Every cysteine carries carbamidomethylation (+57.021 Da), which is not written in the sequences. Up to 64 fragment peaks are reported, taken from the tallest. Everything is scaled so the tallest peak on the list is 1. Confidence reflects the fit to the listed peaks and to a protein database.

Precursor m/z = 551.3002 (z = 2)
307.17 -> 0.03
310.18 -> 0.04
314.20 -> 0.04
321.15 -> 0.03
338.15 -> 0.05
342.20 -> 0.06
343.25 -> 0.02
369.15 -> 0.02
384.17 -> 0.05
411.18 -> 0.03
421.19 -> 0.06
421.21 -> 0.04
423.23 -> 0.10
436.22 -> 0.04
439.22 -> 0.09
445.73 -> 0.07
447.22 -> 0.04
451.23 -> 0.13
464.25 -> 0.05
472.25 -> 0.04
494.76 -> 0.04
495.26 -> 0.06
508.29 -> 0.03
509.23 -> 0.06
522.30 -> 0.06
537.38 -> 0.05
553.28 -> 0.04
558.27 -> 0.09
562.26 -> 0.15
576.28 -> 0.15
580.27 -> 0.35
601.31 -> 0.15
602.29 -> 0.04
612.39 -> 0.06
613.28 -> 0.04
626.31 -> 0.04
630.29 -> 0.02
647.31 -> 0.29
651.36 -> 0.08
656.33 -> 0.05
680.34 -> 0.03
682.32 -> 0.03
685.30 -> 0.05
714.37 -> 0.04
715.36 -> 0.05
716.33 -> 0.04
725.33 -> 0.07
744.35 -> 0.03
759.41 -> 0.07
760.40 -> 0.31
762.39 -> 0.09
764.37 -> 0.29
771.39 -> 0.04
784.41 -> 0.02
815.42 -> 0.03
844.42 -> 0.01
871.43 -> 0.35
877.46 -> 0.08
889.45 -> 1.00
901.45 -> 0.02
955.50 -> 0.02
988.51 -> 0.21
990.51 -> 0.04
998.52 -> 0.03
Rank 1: LVELAHQ(deam)YK, 98%
Molecular formula: C51H80N12O15 | Organism: Homo sapiens | Residues whose order the peaks leave open: none
Fragment assignments:
307.17 -> 0.03 = n/a
310.18 -> 0.04 = y2
314.20 -> 0.04 = n/a
321.15 -> 0.03 = n/a
338.15 -> 0.05 = int(AHQ(deam))
342.20 -> 0.06 = b3
343.25 -> 0.02 = n/a
369.15 -> 0.02 = n/a
384.17 -> 0.05 = n/a
411.18 -> 0.03 = n/a
421.19 -> 0.06 = n/a
421.21 -> 0.04 = y3-H2O
423.23 -> 0.10 = n/a
436.22 -> 0.04 = y7-H2O++
439.22 -> 0.09 = y3
445.73 -> 0.07 = n/a
447.22 -> 0.04 = n/a
451.23 -> 0.13 = int(ELAH)
464.25 -> 0.05 = n/a
472.25 -> 0.04 = n/a
494.76 -> 0.04 = y8++
495.26 -> 0.06 = n/a
508.29 -> 0.03 = n/a
509.23 -> 0.06 = n/a
522.30 -> 0.06 = n/a
537.38 -> 0.05 = n/a
553.28 -> 0.04 = n/a
558.27 -> 0.09 = y4-H2O
562.26 -> 0.15 = n/a
576.28 -> 0.15 = y4
580.27 -> 0.35 = n/a
601.31 -> 0.15 = n/a
602.29 -> 0.04 = n/a
612.39 -> 0.06 = n/a
613.28 -> 0.04 = n/a
626.31 -> 0.04 = n/a
630.29 -> 0.02 = y5-NH3
647.31 -> 0.29 = y5
651.36 -> 0.08 = n/a
656.33 -> 0.05 = n/a
680.34 -> 0.03 = n/a
682.32 -> 0.03 = n/a
685.30 -> 0.05 = n/a
714.37 -> 0.04 = n/a
715.36 -> 0.05 = n/a
716.33 -> 0.04 = n/a
725.33 -> 0.07 = n/a
744.35 -> 0.03 = n/a
759.41 -> 0.07 = n/a
760.40 -> 0.31 = y6
762.39 -> 0.09 = n/a
764.37 -> 0.29 = n/a
771.39 -> 0.04 = n/a
784.41 -> 0.02 = n/a
815.42 -> 0.03 = n/a
844.42 -> 0.01 = n/a
871.43 -> 0.35 = y7-H2O
877.46 -> 0.08 = n/a
889.45 -> 1.00 = y7
901.45 -> 0.02 = n/a
955.50 -> 0.02 = b8
988.51 -> 0.21 = y8
990.51 -> 0.04 = n/a
998.52 -> 0.03 = n/a

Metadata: Organism: Homo sapiens. For digestion, trypsin was used. Tandem mass spectra were obtained on timsTOF Pro. Fragment peaks have been charge-reduced to 1+ wherever their charge could be determined.